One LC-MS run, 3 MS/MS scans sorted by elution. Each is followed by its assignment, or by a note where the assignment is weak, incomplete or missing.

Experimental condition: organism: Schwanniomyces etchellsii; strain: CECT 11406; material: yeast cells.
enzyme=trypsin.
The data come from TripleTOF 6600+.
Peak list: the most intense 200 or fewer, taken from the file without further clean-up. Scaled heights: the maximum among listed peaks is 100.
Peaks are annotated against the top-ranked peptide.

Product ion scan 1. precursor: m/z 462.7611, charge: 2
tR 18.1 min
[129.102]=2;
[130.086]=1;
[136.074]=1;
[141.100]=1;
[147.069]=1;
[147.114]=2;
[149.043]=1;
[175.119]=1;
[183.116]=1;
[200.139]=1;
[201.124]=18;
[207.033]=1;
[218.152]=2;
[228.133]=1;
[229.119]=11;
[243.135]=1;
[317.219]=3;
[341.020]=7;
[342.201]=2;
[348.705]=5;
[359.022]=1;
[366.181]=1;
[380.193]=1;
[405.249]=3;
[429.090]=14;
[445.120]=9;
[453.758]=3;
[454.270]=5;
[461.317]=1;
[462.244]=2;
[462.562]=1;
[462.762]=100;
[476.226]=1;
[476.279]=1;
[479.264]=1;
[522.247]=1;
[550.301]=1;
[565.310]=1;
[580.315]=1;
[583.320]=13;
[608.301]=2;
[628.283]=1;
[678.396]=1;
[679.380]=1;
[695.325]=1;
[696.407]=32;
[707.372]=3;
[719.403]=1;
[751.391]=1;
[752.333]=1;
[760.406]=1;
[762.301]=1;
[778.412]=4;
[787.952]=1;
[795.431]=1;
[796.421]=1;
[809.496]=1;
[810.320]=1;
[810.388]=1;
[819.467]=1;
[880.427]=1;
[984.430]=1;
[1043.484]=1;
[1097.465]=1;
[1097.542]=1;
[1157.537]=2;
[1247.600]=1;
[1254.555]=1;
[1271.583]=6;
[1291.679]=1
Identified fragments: 129.102 y1-H2O, 130.086 y1-NH3, 147.114 y1, 201.124 a2, 229.119 b2, 243.135 internal IE, 342.201 b3, 348.705 y6(2+), 405.249 y7(2+), 453.758 precursor-H2O(2+), 462.762 precursor(2+), 479.264 b4, 565.310 y5-H2O, 583.320 y5, 678.396 y6-H2O, 679.380 y6-NH3, 696.407 y6, 760.406 b7-H2O, 778.412 b7, 809.496 y7
Leading candidate: DIIHGIEK
Confidence: 80%
Other candidates: none close

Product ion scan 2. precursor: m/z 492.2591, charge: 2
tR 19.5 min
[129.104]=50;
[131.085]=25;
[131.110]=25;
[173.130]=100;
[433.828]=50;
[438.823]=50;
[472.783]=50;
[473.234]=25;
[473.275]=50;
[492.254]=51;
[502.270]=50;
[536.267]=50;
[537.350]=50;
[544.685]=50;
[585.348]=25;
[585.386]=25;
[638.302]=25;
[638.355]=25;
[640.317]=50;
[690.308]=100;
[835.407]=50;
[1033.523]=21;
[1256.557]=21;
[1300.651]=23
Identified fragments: none made
Leading candidate: none found

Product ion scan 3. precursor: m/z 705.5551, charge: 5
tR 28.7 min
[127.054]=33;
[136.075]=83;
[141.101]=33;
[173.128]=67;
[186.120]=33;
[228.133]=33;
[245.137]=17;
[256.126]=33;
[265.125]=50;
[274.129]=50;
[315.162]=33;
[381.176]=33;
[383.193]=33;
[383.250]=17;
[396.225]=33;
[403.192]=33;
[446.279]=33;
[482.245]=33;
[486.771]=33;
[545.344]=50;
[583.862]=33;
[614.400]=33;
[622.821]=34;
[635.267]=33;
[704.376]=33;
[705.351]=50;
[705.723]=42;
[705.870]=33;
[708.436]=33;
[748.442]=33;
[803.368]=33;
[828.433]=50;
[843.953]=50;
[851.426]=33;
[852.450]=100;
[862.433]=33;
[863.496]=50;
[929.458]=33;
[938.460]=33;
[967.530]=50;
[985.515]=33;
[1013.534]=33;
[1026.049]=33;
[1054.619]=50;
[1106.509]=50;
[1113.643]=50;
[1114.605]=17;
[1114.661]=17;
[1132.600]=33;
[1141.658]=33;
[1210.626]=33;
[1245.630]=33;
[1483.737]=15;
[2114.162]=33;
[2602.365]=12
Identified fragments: 136.075 imm. Y, 614.400 y5, 635.267 b6, 828.433 y14(2+), 985.515 y17(2+), 1113.643 y10, 1483.737 b13
Leading candidate: GDIYGEKPYLYSPALNSFTYMGVDLDKKNPK
Confidence: 60%
Other candidates: none close